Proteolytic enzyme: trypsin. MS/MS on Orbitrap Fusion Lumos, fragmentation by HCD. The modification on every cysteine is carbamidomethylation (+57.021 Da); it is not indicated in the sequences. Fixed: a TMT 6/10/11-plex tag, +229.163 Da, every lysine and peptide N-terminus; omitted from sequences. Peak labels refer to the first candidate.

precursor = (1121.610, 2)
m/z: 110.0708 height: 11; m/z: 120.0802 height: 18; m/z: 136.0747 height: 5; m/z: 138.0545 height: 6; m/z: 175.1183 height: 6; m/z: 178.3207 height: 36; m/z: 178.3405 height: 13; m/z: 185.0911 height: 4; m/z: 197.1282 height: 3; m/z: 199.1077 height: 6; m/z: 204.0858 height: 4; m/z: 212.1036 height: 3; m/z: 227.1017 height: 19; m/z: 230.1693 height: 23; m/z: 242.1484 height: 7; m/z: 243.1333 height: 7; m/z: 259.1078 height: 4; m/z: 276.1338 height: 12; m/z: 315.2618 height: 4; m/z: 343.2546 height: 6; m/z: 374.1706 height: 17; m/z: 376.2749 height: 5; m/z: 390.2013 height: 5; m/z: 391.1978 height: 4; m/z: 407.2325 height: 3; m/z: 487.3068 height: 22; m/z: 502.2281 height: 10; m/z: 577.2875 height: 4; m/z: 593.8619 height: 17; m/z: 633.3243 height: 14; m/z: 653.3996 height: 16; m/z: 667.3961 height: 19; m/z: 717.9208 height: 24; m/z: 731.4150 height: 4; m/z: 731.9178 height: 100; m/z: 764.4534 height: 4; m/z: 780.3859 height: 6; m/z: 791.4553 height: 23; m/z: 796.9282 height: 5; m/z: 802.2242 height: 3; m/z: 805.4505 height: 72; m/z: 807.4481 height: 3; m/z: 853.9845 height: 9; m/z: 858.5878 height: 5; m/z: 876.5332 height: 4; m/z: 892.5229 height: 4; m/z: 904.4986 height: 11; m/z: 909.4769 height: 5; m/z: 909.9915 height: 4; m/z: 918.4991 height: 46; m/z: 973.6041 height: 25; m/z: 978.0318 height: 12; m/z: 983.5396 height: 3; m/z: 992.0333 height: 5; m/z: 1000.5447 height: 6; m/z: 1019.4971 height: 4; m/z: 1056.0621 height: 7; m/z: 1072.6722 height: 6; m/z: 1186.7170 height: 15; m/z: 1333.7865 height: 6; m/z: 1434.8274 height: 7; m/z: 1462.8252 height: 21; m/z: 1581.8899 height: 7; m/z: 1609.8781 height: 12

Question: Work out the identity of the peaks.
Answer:
  407.2325 y3
  633.3243 y5
  780.3859 y6
  343.2546 b1
  858.5878 b4
  973.6041 b5
  1072.6722 b6
  1186.7170 b7
  593.8619 b7^2
  1333.7865 b8
  667.3961 b8^2
  1462.8252 b9
  731.9178 b9^2
  805.4505 b10^2
  853.9845 b11^2
  918.4991 b12^2
  992.0333 b13^2
  1056.0621 b14^2
  242.1484 y2-H2O
  243.1333 y2-NH3
  390.2013 y3-NH3
  909.9915 b12-NH3^2
  315.2618 a1
  1434.8274 a9
  199.1077 int. PE-CO
  227.1017 int. PE
  276.1338 int. FQ
  374.1706 int. EFP
  502.2281 int. PEFQ
  120.0802 imm. F
  230.1693 whole tag

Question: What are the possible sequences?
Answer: LTGKDVNFEFPEFQL
Chance of being right: 99%